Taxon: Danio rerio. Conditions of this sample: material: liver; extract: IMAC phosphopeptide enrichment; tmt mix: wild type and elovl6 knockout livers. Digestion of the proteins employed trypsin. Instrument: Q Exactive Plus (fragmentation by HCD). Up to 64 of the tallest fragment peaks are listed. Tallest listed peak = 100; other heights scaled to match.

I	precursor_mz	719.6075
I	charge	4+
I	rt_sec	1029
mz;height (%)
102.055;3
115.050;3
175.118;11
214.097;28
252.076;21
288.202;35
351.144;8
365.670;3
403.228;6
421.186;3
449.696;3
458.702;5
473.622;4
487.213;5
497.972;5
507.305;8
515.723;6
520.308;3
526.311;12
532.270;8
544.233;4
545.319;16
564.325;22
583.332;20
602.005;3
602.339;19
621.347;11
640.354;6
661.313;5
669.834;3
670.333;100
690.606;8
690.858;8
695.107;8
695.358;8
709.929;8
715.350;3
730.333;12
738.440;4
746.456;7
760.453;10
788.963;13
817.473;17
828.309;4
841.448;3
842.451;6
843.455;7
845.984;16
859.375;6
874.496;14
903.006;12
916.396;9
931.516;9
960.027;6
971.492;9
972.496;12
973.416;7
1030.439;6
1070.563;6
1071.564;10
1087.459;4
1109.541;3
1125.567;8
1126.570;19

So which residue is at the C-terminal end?
Arginine, symbol R.

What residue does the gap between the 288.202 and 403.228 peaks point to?
A difference of 115.026 is observed; it matches aspartate (D), residue mass 115.027.

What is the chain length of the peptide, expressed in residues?
Peptide length = 23 residues.

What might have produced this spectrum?
[TMT6plex]-K[TMT6plex]K[TMT6plex]ESSGGGTGGGGGGGES[Phospho]EEDLR
Confidence in the match: secure

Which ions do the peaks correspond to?
288.202 -> y2; 564.325 -> b12 3+; 583.332 -> b13 3+; 602.339 -> b14 3+; 817.473 -> b11 2+; 545.319 -> b11 3+; 845.984 -> b12 2+; 874.496 -> b13 2+; 788.963 -> b10 2+; 526.311 -> b10 3+; 903.006 -> b14 2+; 730.333 -> y6-H3PO4; 175.118 -> y1; 621.347 -> b15 3+; 760.453 -> b9 2+; 931.516 -> b15 2+; 916.396 -> y8-H3PO4; 695.358 -> prec-H3PO4 4+ 13C; 695.107 -> prec-H3PO4 4+; 507.305 -> b9 3+; 532.270 -> y4; 709.929 -> b8 2+; 973.416 -> y9-H3PO4; 640.354 -> b16 3+; 859.375 -> y7-H3PO4; 1030.439 -> y10-H3PO4; 960.027 -> b16 2+; 403.228 -> y3; 515.723 -> y10-H3PO4 2+; 487.213 -> y9-H3PO4 2+; 458.702 -> y8-H3PO4 2+; 661.313 -> y5; 828.309 -> y6; 544.233 -> y11-H3PO4 2+; 473.622 -> b8 3+; 1087.459 -> y11-H3PO4; 365.670 -> y6-H3PO4 2+; 102.055 -> imm E; 715.350 -> prec-NH3 4+; 115.050 -> int GG

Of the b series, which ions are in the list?
b8, b9, b10, b11, b12, b13, b14, b15 and b16.